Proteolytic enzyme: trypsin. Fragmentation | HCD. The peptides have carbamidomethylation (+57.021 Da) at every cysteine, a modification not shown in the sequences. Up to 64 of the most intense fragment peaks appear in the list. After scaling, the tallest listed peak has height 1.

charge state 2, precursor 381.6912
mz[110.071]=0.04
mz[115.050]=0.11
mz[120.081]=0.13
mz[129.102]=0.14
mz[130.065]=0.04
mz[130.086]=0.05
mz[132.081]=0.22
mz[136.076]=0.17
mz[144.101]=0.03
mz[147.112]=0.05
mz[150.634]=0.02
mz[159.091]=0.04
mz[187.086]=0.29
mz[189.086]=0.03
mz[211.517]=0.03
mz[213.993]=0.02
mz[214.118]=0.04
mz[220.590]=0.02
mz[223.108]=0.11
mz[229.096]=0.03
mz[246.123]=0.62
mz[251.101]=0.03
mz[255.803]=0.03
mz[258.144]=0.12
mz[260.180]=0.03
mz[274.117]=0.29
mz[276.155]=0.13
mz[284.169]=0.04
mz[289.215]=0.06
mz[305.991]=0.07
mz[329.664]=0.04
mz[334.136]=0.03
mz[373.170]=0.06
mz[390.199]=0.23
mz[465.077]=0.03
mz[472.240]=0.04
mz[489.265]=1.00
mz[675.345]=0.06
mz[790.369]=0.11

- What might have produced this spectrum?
  SWVNEK
Estimated probability: 99%

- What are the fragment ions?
    129.102 y1-H2O
  130.086 y1-NH3
  147.112 y1
  159.091 imm W
  214.118 int VN
  246.123 a2
  258.144 y2-H2O
  274.117 b2
  276.155 y2
  329.664 y5-NH3++
  373.170 y3-NH3
  390.199 y3
  472.240 y4-NH3
  489.265 y4
  675.345 y5

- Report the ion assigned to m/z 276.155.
  At m/z 276.155: y2, corresponding to the last 2 residues (EK), charge 1+.

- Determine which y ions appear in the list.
  y1, y2, y3, y4 and y5.